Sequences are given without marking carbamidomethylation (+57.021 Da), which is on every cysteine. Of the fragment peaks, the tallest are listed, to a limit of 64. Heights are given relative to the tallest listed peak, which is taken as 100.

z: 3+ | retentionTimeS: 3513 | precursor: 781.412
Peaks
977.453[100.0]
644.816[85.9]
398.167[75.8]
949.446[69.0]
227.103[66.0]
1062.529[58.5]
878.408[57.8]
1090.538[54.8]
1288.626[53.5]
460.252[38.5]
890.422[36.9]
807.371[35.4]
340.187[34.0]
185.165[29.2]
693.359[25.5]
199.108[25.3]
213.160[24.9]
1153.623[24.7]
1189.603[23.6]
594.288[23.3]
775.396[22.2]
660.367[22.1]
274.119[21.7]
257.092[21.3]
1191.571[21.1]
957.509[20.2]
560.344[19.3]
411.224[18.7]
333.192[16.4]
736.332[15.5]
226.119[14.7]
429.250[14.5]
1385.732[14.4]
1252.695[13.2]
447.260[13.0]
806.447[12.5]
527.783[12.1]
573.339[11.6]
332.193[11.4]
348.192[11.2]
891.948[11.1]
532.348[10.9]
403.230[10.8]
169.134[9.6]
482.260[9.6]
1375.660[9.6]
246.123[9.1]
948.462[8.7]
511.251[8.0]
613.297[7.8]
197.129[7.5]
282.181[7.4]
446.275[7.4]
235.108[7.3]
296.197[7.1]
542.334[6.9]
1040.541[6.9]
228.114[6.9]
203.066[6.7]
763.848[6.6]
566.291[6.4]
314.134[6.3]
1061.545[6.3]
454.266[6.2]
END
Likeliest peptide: LVSFLPQGDPVVISDDSLGANAK (99%)
Modified residues: none; Elemental formula: C104H168N26O35; Calculated mass: 2341.2165 Da; Bond coverage: 14 of 22; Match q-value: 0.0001
Peaks accounted for:
mz,ion
332.193,y3
403.230,y4
460.252,y5
573.339,y6
660.367,y7
775.396,y8
890.422,y9
977.453,y10
1090.538,y11
1189.603,y12
1385.732,y14
891.948,y18 2+
213.160,b2
447.260,b4
560.344,b5
957.509,b9
1153.623,b11
1252.695,b12
282.181,b3-H2O
429.250,b4-H2O
542.334,b5-H2O
185.165,a2
532.348,a5
296.197,internal-PVV
348.192,internal-SFL
398.167,internal-PQGD
411.224,internal-DPVV
594.288,internal-PQGDPV

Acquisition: Species: Synechocystis sp. PCC 6803 substr. GT-I. The sample was digested using trypsin. The instrument was Q Exactive HF, and the fragmentation method was HCD.